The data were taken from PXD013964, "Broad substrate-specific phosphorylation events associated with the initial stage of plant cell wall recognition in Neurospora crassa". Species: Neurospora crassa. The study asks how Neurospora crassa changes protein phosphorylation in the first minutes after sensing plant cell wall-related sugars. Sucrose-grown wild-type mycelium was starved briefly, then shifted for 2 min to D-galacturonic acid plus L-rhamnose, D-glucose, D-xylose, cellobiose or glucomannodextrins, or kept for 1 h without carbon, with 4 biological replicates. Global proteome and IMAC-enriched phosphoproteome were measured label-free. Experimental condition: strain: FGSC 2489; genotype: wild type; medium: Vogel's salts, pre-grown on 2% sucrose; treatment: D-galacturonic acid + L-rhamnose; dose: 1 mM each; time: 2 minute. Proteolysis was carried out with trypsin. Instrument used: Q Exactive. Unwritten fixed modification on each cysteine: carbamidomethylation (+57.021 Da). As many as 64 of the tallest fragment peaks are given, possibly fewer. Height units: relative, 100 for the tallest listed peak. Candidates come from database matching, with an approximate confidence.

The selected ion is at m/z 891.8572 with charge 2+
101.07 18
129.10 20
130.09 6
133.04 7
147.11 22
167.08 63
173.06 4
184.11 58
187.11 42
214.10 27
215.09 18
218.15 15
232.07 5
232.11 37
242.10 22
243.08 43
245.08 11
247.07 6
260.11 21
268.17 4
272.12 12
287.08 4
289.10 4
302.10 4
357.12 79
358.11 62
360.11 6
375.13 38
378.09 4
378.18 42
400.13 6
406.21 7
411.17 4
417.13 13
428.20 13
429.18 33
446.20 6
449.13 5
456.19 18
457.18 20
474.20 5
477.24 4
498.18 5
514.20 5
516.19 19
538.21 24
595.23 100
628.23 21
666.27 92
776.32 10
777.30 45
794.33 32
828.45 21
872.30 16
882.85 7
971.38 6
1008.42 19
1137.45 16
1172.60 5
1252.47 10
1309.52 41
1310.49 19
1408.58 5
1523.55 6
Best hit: QMDVGDEDVQAGCCAK (prob. 0.99)
PTMs: only the fixed ones; Monoisotopic mass: 1781.7019 Da; Explained intensity: 69%; Bond coverage: 11 of 15; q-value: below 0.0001; From protein: Protein ras-1 (ras-1, P22126); Protein positions: 194-209; Protein's organism: Neurospora crassa; Stretches of unproven order: Q1-M2, G5-E7, D8-V9
Peak annotations:
a1 101.07
y1-18 129.10
y1-17 130.09
immonium C(cam) 133.04
y1 147.11
int(GD) 173.06
y2 218.15
int(CA) 232.07
a2 232.11
b2-18 242.10
b2-17 243.08
int(DE) 245.08
int(MD) 247.07
b2 260.11
int(DVG) 272.12
int(AGC) 289.10
int(GDE) 302.10
b3-18 357.12
b3-17 358.11
int(DED) 360.11
b3 375.13
int(GCC) 378.09
y3 378.18
int(GDED) 417.13
a4 446.20
int(AGCC) 449.13
b4-18 456.19
b4-17 457.18
b4 474.20
b5-17 514.20
y4 538.21
y5 595.23
y6 666.27
y7-17 777.30
y7 794.33
b8-18 872.30
prec-18^2 882.85
b9-18 971.38
y9 1008.42
y12 1309.52
y13 1408.58